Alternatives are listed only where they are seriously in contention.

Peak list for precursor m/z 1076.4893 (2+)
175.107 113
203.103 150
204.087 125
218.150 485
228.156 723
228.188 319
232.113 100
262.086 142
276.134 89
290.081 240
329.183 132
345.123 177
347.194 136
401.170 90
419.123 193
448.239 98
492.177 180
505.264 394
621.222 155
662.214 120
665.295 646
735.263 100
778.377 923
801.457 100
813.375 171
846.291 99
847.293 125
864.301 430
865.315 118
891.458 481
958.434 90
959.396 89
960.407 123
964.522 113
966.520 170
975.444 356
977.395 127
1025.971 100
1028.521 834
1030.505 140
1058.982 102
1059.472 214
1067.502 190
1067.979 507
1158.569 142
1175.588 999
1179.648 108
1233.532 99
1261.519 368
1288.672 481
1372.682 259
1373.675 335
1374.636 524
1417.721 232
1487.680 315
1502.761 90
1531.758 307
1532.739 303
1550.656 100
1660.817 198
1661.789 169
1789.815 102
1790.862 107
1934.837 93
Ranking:
#1 TTC[Carbamidomethyl]EENEIFHILC[Carbamidomethyl]GTEAK, 0.99
Modifications: carbamidomethylation on C3 and carbamidomethylation on C13; Formula: C90H142N24O33S2; Calculated monoisotopic mass: 2150.9613 Da; Matched intensity: 65%; Bonds covered: 15 of 17; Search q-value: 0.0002; Organism: Equus caballus; Order not shown by the fragments: C3-E4, A17-K18
Fragment annotation: 1175.59 y10; 778.38 y7; 1028.52 y9; 665.30 y6; 1067.98 precursor-NH3²⁺; 218.15 y2; 1288.67 y11; 891.46 y8; 864.30 b7; 505.26 y5; 1261.52 b10; 975.44 y16²⁺; 1487.68 b12; 1531.76 y13; 290.08 int. C[Carbamidomethyl]E; 1417.72 y12; 1660.82 y14; 419.12 int. C[Carbamidomethyl]EE; 492.18 b4; 345.12 b3-H2O; 621.22 b5; 203.10 b2; 1158.57 y10-NH3; 262.09 int. TC[Carbamidomethyl]; 347.19 y3; 329.18 y3-H2O; 977.40 b8; 175.11 a2; 735.26 b6; 1025.97 y17²⁺; 846.29 b7-H2O; 448.24 y4; 1934.84 b16

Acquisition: The material is from Equus caballus. Paired proteomic comparison of seminal plasma and spermatozoa fractions obtained from the same ejaculates of adult stallions. The aim is to compare abundance-based functional specialization between the two semen compartments. Recorded for this sample: material: seminal plasma. Protease for the digest: trypsin. Instrument: Q Exactive HF; fragmentation: HCD.